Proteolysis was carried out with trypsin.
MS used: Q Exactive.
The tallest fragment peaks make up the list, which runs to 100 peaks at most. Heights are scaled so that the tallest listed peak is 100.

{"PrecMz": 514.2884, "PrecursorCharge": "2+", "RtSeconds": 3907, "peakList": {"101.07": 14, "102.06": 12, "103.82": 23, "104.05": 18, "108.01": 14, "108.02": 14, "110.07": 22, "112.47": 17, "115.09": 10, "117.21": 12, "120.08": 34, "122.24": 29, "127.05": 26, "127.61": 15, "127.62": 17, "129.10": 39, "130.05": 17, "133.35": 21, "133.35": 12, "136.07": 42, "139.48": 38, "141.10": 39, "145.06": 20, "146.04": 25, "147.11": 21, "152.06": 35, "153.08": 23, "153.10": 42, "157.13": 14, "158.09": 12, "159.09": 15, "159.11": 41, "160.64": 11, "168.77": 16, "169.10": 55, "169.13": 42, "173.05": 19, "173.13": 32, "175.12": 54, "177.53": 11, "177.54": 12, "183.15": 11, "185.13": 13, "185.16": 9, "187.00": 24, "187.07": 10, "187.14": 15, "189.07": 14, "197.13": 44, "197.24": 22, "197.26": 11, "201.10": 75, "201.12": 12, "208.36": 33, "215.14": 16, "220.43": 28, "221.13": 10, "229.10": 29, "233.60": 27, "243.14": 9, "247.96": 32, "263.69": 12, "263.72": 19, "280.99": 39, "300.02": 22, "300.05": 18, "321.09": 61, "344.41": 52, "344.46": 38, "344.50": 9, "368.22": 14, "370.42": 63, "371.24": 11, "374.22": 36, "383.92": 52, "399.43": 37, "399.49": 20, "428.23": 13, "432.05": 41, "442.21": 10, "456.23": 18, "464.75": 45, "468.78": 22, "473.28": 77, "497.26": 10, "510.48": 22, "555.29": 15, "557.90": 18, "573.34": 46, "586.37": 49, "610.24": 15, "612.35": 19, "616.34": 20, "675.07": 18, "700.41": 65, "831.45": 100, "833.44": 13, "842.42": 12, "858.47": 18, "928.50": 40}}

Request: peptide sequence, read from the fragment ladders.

Precursor m/z = 514.2884, charge = 2+, neutral mass = 1026.562 Da.

The y-ion series, read from the C-terminus, with a start of 19.018 (water plus a proton):
y1 175.12: +156.10 = R
y3 374.22: +199.10 = possibly A + Q
y4 473.28: +99.06 = V
y5 586.37: +113.09 = L/I
y6 700.41: +114.04 = N
y7 831.45: +131.04 = M
y8 928.50: +97.05 = P
From the final y ion to the whole peptide (MH+): 99.07 = V

b ladder, read from the N-terminal end, beginning with a proton (1.007):
b2 197.13: +196.12 = possibly P + V
b4 442.21: +245.08 = possibly M + N
b5 555.29: +113.08 = L/I

That gives VPMNLV(199.10 Da)R; these steps do not settle the rest. Each L may be isoleucine.

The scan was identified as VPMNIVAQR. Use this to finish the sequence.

199.10: AQ, 199.096 by calculation
Peptide mass: 1026.564 Da (calculated).

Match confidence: secure
Matched peaks: 175.12 y1 +R | 374.22 y3 +AQ | 473.28 y4 +V | 586.37 y5 +I | 700.41 y6 +N | 831.45 y7 +M | 928.50 y8 +P | 464.75 y8^2+ | 197.13 b2 +VP | 442.21 b4 +MN | 555.29 b5 +I | 158.09 y1-17 | 169.13 a2 | 101.07 imm. Q | 104.05 imm. M